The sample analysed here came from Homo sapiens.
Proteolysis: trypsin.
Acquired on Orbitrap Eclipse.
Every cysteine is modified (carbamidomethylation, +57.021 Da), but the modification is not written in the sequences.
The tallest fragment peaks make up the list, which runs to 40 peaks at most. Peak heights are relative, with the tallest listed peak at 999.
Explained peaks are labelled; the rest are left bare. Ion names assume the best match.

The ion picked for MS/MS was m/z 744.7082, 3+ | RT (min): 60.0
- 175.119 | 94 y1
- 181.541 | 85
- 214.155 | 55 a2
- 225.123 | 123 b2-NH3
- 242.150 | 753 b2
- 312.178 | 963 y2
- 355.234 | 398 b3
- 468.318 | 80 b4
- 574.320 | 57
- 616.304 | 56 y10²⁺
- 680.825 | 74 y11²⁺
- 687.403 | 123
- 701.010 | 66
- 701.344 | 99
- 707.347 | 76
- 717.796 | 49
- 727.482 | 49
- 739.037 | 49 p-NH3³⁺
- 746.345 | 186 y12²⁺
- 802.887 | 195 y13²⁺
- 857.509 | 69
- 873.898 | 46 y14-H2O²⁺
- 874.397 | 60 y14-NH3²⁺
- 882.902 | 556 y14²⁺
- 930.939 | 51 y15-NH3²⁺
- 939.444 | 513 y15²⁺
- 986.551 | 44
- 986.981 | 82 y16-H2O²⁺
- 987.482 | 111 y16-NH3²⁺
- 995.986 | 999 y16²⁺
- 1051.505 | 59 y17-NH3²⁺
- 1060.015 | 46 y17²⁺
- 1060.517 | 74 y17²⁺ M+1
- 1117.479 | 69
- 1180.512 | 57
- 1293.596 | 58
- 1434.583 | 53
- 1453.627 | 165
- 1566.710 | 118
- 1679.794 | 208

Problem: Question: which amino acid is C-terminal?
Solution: Arginine, R.

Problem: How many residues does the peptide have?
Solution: Peptide length = 18 residues.

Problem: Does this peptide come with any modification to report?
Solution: Yes, modified as follows: deamidation on N16.

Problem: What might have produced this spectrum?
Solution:
- IQLLCLMEMTFTRPAN(+0.98)HR, 95%

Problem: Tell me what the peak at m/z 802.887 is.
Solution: Assignment for m/z 802.887: y13²⁺, i.e. the last 13 residues (LMEMTFTRPANHR), charge 2+.